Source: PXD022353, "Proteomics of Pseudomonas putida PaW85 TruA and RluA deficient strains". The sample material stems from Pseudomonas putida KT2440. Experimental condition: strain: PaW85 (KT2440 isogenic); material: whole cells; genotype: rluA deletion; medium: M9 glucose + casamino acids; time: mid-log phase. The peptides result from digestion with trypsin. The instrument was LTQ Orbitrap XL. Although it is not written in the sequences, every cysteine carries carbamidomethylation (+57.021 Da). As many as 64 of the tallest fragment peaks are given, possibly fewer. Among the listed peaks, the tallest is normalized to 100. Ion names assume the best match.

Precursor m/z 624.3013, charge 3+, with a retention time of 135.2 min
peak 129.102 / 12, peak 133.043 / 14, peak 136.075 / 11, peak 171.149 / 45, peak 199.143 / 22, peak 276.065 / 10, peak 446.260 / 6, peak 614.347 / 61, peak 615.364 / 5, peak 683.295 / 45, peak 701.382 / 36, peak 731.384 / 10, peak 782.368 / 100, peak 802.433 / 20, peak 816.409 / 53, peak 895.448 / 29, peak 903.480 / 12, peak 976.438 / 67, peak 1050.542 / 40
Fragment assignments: 446.26 [y4], 614.35 [y6], 701.38 [y7], 816.41 [y8], 976.44 [y9], 683.30 [b5], 782.37 [b6], 895.45 [b7], 129.10 [y1-18], 276.07 [CD internal], 133.04 [imm C(cam)], 136.08 [imm Y]
Best candidate: KDFEYVICDSPAGIEK
Match probability: 0.90
Matched intensity: 74% | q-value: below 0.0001 | From protein: Septum site-determining protein MinD (minD, Q88M42) | Order taken from the database: K1-Y5, P11-A12, G13-K16